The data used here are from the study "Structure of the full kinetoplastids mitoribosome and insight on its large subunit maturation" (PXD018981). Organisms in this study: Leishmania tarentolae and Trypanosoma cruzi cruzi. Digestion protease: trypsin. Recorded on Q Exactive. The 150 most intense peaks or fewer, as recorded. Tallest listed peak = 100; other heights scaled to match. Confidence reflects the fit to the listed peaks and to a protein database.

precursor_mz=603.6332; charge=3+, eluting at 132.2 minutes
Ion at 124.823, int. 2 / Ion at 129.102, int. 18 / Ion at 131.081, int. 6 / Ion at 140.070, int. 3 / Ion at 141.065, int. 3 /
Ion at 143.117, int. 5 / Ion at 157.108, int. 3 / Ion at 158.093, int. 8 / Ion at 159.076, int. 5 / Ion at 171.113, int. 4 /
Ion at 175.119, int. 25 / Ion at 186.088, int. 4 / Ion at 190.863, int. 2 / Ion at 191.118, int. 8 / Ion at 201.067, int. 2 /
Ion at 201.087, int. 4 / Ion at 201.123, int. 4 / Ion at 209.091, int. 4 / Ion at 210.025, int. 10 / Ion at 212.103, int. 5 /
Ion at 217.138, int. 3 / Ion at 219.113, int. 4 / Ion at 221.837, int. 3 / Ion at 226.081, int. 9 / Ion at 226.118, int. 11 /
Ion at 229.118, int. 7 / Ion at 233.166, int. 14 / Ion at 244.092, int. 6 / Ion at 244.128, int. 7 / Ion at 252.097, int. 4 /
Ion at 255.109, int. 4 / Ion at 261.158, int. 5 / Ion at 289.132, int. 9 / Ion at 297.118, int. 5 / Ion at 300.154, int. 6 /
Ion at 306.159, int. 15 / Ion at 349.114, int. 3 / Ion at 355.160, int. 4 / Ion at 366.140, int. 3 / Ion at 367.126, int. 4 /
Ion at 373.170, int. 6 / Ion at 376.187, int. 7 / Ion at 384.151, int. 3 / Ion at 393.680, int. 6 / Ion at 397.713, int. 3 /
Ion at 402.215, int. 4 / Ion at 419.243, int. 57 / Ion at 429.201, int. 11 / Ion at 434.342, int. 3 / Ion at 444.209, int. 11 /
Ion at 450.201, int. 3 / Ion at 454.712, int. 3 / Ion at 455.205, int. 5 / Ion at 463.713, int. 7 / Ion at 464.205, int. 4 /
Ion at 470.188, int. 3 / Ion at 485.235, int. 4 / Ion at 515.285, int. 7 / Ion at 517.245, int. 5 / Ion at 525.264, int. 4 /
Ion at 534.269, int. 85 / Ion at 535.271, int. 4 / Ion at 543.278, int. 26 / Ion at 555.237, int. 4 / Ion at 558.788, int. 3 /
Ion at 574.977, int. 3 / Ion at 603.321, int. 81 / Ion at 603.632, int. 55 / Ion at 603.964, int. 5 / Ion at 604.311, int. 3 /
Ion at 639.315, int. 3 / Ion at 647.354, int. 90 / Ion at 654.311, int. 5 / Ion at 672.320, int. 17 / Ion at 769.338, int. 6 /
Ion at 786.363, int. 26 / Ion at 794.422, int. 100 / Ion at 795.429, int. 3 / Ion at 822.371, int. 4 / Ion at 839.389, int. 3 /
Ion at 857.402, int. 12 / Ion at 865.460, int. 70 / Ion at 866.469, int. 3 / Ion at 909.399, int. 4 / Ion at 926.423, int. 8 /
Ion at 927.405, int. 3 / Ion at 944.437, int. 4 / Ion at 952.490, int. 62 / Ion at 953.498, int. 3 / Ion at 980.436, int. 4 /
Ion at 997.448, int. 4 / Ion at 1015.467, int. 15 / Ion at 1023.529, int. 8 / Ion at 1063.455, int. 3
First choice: DKEAVENASAFLDLMR
Match confidence: 0.98
Modifications: none | Molecular formula: C77H125N21O27S | Mass error: +0.2 ppm | Intensity explained: 81% | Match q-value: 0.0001 | Neutral mass: 1807.878 Da | Residues the ladder does not order: D1-K2
What each peak is:
131.081	int(AS-CO)
141.065	int(AS-H2O)
143.117	int(AV-CO)
157.108	y1-H2O
158.093	y1-NH3
159.076	int(AS)
171.113	int(AV)
175.119	y1
186.088	int(NA)
191.118	int(AF-CO)
201.087	int(EA)
201.123	int(VE-CO)
219.113	int(AF)
226.081	int(EN-H2O)
226.118	b2-H2O
229.118	int(VE)
233.166	int(FL-CO)
244.092	int(EN)
244.128	b2
261.158	int(FL)
289.132	y2-NH3
300.154	int(EAV)
306.159	y2
355.160	b3-H2O
373.170	b3
376.187	int(FLD)
393.680	b7^2
397.713	y6^2
402.215	y3-NH3
419.243	y3
429.201	b8^2
444.209	b4
463.713	b9-H2O^2
464.205	b9-NH3^2
515.285	a5
517.245	y4-NH3
525.264	b5-H2O
534.269	y4
535.271	y4 iso1
543.278	b5
603.632	precursor^3
603.964	precursor^3 iso1
647.354	y5
654.311	b6-H2O
672.320	b6
769.338	b7-NH3
786.363	b7
794.422	y6
795.429	y6 iso1
839.389	b8-H2O
857.402	b8
865.460	y7
866.469	y7 iso1
926.423	b9-H2O
927.405	b9-NH3
944.437	b9
952.490	y8
953.498	y8 iso1
1015.467	b10
1023.529	y9